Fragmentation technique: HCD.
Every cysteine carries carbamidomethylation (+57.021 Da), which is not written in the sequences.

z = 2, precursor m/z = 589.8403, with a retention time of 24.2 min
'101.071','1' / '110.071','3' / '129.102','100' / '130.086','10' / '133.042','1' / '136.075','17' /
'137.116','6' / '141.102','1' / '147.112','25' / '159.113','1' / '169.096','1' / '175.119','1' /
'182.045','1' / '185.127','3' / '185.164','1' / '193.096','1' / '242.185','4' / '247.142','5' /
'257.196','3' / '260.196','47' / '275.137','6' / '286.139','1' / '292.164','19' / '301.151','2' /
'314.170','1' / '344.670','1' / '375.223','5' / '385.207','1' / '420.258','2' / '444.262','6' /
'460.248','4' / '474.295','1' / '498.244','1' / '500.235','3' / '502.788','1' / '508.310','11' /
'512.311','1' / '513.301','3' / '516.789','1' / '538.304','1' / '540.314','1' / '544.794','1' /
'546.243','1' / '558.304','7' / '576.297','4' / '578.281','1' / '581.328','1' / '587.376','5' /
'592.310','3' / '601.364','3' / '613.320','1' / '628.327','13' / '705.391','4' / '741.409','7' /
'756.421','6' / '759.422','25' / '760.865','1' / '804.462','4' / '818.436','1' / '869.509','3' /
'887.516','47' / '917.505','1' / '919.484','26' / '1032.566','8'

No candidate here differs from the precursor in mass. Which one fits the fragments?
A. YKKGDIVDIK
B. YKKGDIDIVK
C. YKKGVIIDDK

It's A: YKKGDIVDIK.

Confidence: secure
Peaks accounted for: 129.102: y1-H2O, 130.086: y1-NH3, 136.075: Y immonium, 147.112: y1, 242.185: y2-H2O, 257.196: int KK, 260.196: y2, 275.137: b2-NH3, 286.139: int GDI, 292.164: b2, 301.151: int KGD, 375.223: y3, 385.207: int GDIV, 420.258: b3, 444.262: y8²⁺, 460.248: b8²⁺, 474.295: y4, 508.310: y9²⁺, 516.789: b9²⁺, 581.328: precursor-NH3²⁺, 587.376: y5, 592.310: b5, 705.391: b6, 741.409: y7-H2O, 759.422: y7, 804.462: b7, 869.509: y8-H2O, 887.516: y8, 919.484: b8, 1032.566: b9